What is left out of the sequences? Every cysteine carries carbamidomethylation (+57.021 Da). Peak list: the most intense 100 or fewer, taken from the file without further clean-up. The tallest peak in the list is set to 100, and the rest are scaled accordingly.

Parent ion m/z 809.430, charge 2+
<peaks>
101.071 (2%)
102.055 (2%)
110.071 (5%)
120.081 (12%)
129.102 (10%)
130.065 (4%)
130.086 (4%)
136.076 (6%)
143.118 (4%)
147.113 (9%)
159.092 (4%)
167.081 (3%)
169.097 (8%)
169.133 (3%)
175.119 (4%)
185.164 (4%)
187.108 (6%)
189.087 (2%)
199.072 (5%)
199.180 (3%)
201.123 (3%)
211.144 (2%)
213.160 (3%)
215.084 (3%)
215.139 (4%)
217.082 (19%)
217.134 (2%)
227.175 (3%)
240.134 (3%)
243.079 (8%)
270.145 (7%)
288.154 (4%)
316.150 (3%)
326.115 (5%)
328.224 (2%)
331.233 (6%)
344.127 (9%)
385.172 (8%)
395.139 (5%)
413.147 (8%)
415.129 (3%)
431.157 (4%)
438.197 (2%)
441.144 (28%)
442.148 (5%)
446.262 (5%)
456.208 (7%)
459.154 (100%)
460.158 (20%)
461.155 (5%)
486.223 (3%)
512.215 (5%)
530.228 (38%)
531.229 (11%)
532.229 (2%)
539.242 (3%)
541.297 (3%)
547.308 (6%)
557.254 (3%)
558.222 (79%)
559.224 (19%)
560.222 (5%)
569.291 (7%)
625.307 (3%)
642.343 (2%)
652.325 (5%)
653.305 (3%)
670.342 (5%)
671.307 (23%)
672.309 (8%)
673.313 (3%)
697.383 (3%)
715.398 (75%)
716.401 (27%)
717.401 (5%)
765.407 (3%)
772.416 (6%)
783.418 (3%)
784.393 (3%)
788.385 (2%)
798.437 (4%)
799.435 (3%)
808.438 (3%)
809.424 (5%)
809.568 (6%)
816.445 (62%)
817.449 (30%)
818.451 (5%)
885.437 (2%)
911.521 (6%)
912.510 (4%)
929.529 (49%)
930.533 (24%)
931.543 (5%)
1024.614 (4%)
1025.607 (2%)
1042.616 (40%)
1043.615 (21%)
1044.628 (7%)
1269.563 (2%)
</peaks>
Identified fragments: 102.055 [a1], 129.102 [y1-H2O], 130.086 [y1-NH3], 147.113 [y1], 169.097 [int(PA)], 185.164 [int(VL-CO)], 189.087 [int(TD-CO)], 199.072 [int(TD-H2O)], 199.180 [int(LL-CO)], 213.160 [int(VL)], 215.139 [int(LT)], 217.082 [int(TD)], 227.175 [int(LL)], 243.079 [b2-H2O], 270.145 [int(TPA)], 316.150 [int(TDV)], 328.224 [int(LLT)], 331.233 [y3], 344.127 [b3-H2O], 385.172 [int(PATD)], 446.262 [y4], 456.208 [int(PATDA)], 459.154 [b4-H2O], 460.158 [b4-H2O isotope], 547.308 [y5], 558.222 [b5-H2O], 559.224 [b5-H2O isotope], 569.291 [int(PATDAL)], 671.307 [b6-H2O], 672.309 [b6-H2O isotope], 673.313 [b6-H2O 2nd isotope], 697.383 [y7-H2O], 715.398 [y7], 716.401 [y7 isotope], 717.401 [y7 2nd isotope], 784.393 [b7-H2O], 798.437 [y8-H2O], 799.435 [y8-H2O isotope], 809.424 [p^2+], 816.445 [y8], 817.449 [y8 isotope], 818.451 [y8 2nd isotope], 885.437 [b8-H2O], 911.521 [y9-H2O], 912.510 [y9-NH3], 929.529 [y9], 930.533 [y9 isotope], 931.543 [y9 2nd isotope], 1042.616 [y10], 1043.615 [y10 isotope]
Candidate: Q[+0.9840]MTDVLLTPATDALK
Reliability: highly likely
Modifications: deamidation on Q1
Calculated monoisotopic mass: 1616.8331 Da
Matched intensity: 74%
Species: Homo sapiens
Observed mass: 1616.845 Da

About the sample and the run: Species sampled: Homo sapiens. Experimental condition: material: ejaculated spermatozoa. The proteins were cleaved with trypsin. The spectra were recorded with HCD fragmentation.